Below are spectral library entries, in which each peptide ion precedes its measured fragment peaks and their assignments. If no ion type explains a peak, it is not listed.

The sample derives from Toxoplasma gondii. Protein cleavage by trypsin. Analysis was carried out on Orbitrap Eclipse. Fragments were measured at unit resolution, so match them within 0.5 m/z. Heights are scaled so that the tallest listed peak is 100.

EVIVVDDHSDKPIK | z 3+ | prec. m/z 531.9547
110.1 16 imm. H
129.1 35 y1-H2O
147.1 70 y1
201.1 38 a2
339.3 15 y3-H2O
357.3 40 y3
358.1 13 y3+i
385.3 100 y10^3
470.3 12 y8^2
485.4 17 y4
522.4 25 b5-H2O
528.0 54 y9^2
577.5 100 y10^2
627.1 55 y11^2
683.4 19 y12^2
687.4 20 y6
Conf.: 99%

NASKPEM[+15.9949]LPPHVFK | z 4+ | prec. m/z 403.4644
110.2 3 imm. H
120.1 4 imm. F
147.1 2 y1
169.1 9 b2-NH3
197.1 18 y3^2
245.2 3 a3
249.6 9 b5^2
255.1 4 b3-H2O
294.2 2 y2
393.3 3 y3
481.2 2 b5-NH3
498.3 100 b5
499.4 3 b5+i
724.5 3 y6
Conf.: 99%

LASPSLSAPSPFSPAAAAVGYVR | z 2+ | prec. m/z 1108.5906
175.2 7 y1
185.1 9 b2
254.1 6 b3-H2O
272.2 8 b3
369.3 6 b4
420.3 7 y3-NH3
438.3 12 b5-H2O
456.3 10 b5
494.3 8 y4
541.4 7 a6
551.4 8 b6-H2O
569.4 10 b6
628.4 8 a7
656.5 6 b7
664.4 6 y6
709.5 5 b8-H2O
727.6 7 b8
735.4 8 y7
893.5 6 b10-H2O
974.6 18 y10
975.6 8 y10+i
1061.7 12 y11
1062.6 9 y11+i
1099.8 5 prec-H2O^2
1305.9 28 y13
1306.8 7 y13+i
1490.0 100 y15
1491.0 60 y15+i
1560.9 15 y16
1562.0 12 y16+i
1648.0 21 y17
1649.1 12 y17+i
Conf.: 99%

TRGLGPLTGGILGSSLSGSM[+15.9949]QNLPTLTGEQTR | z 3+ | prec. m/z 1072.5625
175.1 3 y1
276.2 4 y2
404.3 6 y3
428.3 5 b4
485.4 4 b5
501.9 10 y9^2
590.4 15 y5
591.4 5 y5+i
667.5 4 a7
691.4 20 y6
692.4 7 y6+i
695.5 6 b7
796.6 7 b8
797.7 3 b8+i
804.5 9 y7
805.5 3 y7+i
853.6 4 b9
905.6 5 y8
906.7 4 y8+i
910.6 6 b10
911.7 3 b10+i
984.7 5 y9-H2O
995.7 6 a11
1002.6 100 y9
1003.6 46 y9+i
1023.6 12 b11
1024.7 7 b11+i
1042.3 4 b22-H2O^2
1108.0 10 b23^2
1115.7 11 y10
1116.7 8 y10+i
1136.8 15 b12
1137.7 7 b12+i
1193.8 5 b13
1194.8 4 b13+i
1229.8 9 y11
1230.8 6 y11+i
1280.9 6 b14
1357.8 5 y12
1358.9 4 y12+i
1481.0 7 b16
1481.9 7 b16+i
1568.0 6 b17
1569.1 6 b17+i
1625.1 4 b18
Conf.: 99%

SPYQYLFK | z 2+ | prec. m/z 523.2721
86.1 39 imm. L/I
120.1 19 imm. F
129.1 22 y1-H2O
130.1 22 y1-NH3
136.0 35 imm. Y
147.1 24 y1
157.1 47 a2
185.2 25 b2
294.2 27 y2
330.2 9 b3-H2O
389.3 13 y3-H2O
407.3 13 y3
431.4 7 y6^2
480.0 100 y7^2
570.4 26 y4
571.3 11 y4+i
639.4 8 b5
680.5 9 y5-H2O
681.4 20 y5-NH3
698.5 40 y5
699.4 8 y5+i
861.6 77 y6
862.6 35 y6+i
958.6 9 y7
Conf.: 99%

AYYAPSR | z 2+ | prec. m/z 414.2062
70.1 26 imm. P
136.1 100 imm. Y
158.1 9 y1-NH3
175.1 42 y1
207.1 45 a2
235.1 11 b2
342.2 18 y3-NH3
359.2 20 y3
405.4 27 prec-H2O^2
430.3 26 y4
593.3 56 y5
594.4 20 y5+i
Conf.: 90%